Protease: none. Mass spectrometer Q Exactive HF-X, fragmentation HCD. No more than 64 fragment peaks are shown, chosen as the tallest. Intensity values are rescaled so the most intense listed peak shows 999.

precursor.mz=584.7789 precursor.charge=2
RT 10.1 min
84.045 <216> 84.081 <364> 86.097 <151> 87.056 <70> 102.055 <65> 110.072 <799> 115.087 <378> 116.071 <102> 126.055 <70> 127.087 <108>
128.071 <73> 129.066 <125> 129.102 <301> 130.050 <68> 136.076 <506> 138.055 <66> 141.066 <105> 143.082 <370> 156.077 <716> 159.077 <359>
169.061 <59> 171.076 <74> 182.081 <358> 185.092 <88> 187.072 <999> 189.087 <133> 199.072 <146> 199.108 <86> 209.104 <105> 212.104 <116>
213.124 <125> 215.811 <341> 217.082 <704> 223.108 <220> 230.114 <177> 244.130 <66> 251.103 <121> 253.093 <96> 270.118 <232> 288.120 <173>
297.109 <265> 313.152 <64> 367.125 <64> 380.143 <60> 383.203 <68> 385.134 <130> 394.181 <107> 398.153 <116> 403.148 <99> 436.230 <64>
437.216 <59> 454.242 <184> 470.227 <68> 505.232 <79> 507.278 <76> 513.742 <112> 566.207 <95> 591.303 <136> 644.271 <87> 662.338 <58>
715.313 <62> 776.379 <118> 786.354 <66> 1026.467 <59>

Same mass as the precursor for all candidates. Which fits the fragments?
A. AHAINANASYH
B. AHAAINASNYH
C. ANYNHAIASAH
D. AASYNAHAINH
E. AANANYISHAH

AASYNAHAINH, labeled D. In terms of matched b and y ions, the counts are 2 for A, 2 for B, 1 for C, 14 for D and 4 for E.

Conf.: confident, 99%
Explained peaks: 86.097 imm. L/I | 87.056 imm. N | 110.072 imm. H | 115.087 a2 | 136.076 imm. Y | 143.082 b2 | 156.077 y1 | 212.104 b3-H2O | 230.114 b3 | 253.093 y2-NH3 | 270.118 y2 | 383.203 y3 | 394.181 internal-NAHA | 436.230 y4-H2O | 437.216 y4-NH3 | 454.242 y4 | 470.227 y8 2+ | 505.232 y9-NH3 2+ | 513.742 y9 2+ | 591.303 y5 | 662.338 y6 | 715.313 b7 | 776.379 y7 | 786.354 b8 | 1026.467 y9